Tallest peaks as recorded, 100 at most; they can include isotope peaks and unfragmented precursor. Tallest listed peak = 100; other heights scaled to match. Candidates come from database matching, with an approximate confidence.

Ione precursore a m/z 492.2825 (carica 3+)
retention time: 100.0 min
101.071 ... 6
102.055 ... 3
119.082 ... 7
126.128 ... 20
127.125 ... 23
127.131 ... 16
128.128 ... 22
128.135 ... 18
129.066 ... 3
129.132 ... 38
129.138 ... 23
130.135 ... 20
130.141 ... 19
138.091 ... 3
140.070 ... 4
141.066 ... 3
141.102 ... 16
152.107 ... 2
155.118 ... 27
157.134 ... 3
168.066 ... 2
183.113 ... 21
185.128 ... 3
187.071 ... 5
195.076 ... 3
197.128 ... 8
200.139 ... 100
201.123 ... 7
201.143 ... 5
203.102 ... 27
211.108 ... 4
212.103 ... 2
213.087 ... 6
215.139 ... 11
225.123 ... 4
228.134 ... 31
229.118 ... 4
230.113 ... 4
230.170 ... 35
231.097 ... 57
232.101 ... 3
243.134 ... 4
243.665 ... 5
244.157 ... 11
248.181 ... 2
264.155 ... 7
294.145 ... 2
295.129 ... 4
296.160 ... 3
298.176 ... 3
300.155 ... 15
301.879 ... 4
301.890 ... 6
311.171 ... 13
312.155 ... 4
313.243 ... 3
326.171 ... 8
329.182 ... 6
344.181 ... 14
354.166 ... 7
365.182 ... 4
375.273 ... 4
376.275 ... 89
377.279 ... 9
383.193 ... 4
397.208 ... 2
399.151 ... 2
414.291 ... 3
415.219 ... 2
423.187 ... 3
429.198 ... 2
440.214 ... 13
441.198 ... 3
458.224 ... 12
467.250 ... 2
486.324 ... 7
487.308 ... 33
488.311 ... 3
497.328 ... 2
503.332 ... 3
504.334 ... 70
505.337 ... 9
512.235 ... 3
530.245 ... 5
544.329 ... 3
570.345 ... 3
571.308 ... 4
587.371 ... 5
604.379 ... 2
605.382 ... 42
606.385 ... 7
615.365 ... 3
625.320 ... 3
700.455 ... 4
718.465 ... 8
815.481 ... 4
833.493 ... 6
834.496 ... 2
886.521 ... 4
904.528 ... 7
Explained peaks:
Q immonium	101.07
E immonium	102.06
reporter ion	126.13
reporter ion	127.13
reporter ion	127.13
reporter ion	128.13
reporter ion	128.14
reporter ion	129.13
reporter ion	129.14
reporter ion	130.14
reporter ion	130.14
int IA-CO	157.13
int IA	185.13
int AD	187.07
int IT-H2O	197.13
a2	200.14
int DL-CO	201.12
a2 isotope	201.14
int TE-CO	203.10
b2-NH3	211.11
int TQ-H2O	212.10
int TE-H2O	213.09
int IT	215.14
int EI-H2O	225.12
b2	228.13
int DL	229.12
int TQ	230.11
whole tag	230.17
int TE	231.10
int TE isotope	232.10
int EI	243.13
y2-NH3++	244.16
int IAD	300.16
b3-H2O	311.17
b3-NH3	312.16
int ITE-H2O	326.17
b3	329.18
int ITE	344.18
y1	376.28
y1 isotope	377.28
int TEIA	415.22
int EIAD	429.20
b4-H2O	440.21
b4-NH3	441.20
b4	458.22
y2-H2O	486.32
y2-NH3	487.31
y2-NH3 isotope	488.31
y2	504.33
y2 isotope	505.34
b5	571.31
y3-H2O	587.37
y3	605.38
y3 isotope	606.39
b6-NH3	625.32
y4-H2O	700.46
y4	718.47
y5-H2O	815.48
y5	833.49
y5 isotope	834.50
y6-H2O	886.52
y6	904.53
Sequences that fit:
1) NITEIADLTQK[TMT6plex] (confidence 99%)
Monoisotopic mass: 1473.8242 Da
Mass error: +1.0 ppm
Explained intensity: 83%
Cleavages seen: 9 of 10
Species: Mus musculus
Observed mass: 1473.826 Da
Order not shown by the fragments: N1-I2

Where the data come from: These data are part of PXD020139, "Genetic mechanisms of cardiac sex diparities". Species of origin: Mus musculus. The sample: material: heart; mixed conditions: sexes and strains or genotypes in one TMT set; fraction: 3. Protein digestion was performed with trypsin. Note that the data were acquired on Q Exactive HF with HCD fragmentation.